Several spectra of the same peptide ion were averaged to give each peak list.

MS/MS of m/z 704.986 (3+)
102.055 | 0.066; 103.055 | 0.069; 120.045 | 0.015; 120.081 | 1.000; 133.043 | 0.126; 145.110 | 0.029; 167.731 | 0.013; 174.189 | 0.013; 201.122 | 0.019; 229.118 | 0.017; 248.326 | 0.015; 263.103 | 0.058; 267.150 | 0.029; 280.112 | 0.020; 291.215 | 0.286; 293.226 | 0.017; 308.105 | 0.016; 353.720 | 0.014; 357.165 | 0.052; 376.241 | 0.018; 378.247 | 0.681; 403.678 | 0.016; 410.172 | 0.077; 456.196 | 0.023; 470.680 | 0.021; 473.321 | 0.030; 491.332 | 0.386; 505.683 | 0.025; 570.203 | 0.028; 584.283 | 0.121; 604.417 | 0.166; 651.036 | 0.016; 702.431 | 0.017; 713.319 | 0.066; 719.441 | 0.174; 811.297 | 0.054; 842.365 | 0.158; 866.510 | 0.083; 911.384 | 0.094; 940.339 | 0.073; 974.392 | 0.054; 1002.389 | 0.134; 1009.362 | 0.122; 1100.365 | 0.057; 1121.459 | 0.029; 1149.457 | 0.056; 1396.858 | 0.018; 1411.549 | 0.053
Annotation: 102.055: imm(E) | 120.081: imm(F) | 133.043: imm(C(cam)) | 145.110: whole tag | 201.122: internal LS | 229.118: internal DL | 263.103: internal FD | 280.112: internal C(+57.02)F-28 | 291.215: y1 | 308.105: internal C(+57.02)F | 378.247: y2 | 410.172: internal FFD | 473.321: y3-18 | 491.332: y3 | 570.203: internal C(+57.02)FFD | 584.283: b5-98 | 604.417: y4 | 713.319: b6-98 | 719.441: y5 | 811.297: b6 | 842.365: b7-98 | 866.510: y6 | 940.339: b7 | 1002.389: b8-98 | 1100.365: b8 | 1149.457: b9-98 | 1411.549: b11-98
First choice: (+144.10)-APSS(+79.97)DEEC(+57.02)FFDLLSK(+144.10) (0.55); alternatively (+144.10)-APS(+79.97)SDEEC(+57.02)FFDLLSK(+144.10) (0.40)
From protein: G-protein-signaling modulator 1 (Gpsm1, Q6IR34)
Residues: 488-502

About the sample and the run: Source organism: Mus musculus. Precursors were fragmented using HCD.